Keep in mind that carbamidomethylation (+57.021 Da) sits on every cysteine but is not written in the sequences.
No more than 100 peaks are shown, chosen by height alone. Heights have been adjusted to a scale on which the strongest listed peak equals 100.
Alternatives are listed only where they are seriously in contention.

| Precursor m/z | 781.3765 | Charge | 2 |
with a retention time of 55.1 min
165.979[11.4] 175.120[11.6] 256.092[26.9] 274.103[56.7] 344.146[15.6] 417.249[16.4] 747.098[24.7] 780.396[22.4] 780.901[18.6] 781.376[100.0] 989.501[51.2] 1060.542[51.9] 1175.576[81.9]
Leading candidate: ASDLDASTQQQLER, probability 90%
Calculated mass: 1560.7380 Da; Matched intensity: 84%; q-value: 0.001; Observed mass: 1560.738 Da; Cleavage: one end was not made by the enzyme; Order not fixed by the main ion series: A1-D3, S7-Q11, L12-E13
Peak annotations:
- y1+, 175.12
- b3-H2O+, 256.09
- b3+, 274.10
- DLD internal, 344.15
- y3+, 417.25
- precursor++, 781.38
- y8+, 989.50
- y9+, 1060.54
- y10+, 1175.58

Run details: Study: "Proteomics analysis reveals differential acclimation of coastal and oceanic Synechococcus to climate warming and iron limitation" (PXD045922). Recorded for this sample: organism: Synechococcus sp; material: cells; medium: Aquil synthetic seawater. Proteins were cut into peptides with trypsin. Measured on Q Exactive.